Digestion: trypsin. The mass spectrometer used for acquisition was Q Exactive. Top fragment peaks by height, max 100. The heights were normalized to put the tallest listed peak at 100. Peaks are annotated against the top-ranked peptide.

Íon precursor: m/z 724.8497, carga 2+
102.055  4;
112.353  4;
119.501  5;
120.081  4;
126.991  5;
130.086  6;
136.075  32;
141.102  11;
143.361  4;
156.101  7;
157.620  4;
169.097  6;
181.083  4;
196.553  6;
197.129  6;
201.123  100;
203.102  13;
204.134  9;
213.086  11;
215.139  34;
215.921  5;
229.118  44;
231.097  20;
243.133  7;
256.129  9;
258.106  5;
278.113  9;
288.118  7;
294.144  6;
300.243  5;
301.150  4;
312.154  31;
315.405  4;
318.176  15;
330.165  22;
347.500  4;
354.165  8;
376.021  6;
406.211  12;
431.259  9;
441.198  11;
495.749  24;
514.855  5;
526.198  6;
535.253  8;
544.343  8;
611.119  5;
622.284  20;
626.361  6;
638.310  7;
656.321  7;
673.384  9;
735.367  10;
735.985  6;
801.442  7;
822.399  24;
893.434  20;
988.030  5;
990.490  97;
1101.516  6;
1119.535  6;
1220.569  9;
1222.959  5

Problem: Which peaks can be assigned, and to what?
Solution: 406.211 [y4] | 535.253 [y5 +E] | 622.284 [y6 +S] | 735.367 [y7 +L] | 822.399 [y8 +S] | 893.434 [y9 +A] | 990.490 [y10 +P] | 495.749 [y10 2+] | 1119.535 [y11 +E] | 1220.569 [y12 +T] | 229.118 [b2 +DI] | 330.165 [b3 +T] | 130.086 [y1-NH3] | 1101.516 [y11-H2O] | 312.154 [b3-H2O] | 441.198 [b4-H2O] | 201.123 [a2] | 141.102 [PA-CO internal] | 169.097 [PA internal] | 197.129 [IT-H2O internal] | 203.102 [TE-CO internal] | 213.086 [TE-H2O internal] | 215.139 [IT internal] | 231.097 [TE internal] | 256.129 [PAS internal] | 258.106 [EAG internal] | 288.118 [SEA internal] | 102.055 [immonium E]

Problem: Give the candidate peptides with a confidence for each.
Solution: DITEPASLSEAGMK (confidence 0.99)
Likely interfering peptide: EIYNEQELLNGK (2+, m/z 725.36): 204.134 [y2] | 243.133 [b2] | 318.176 [y3] | 431.259 [y4] | 544.343 [y5] | 673.384 [y6] | 801.442 [y7]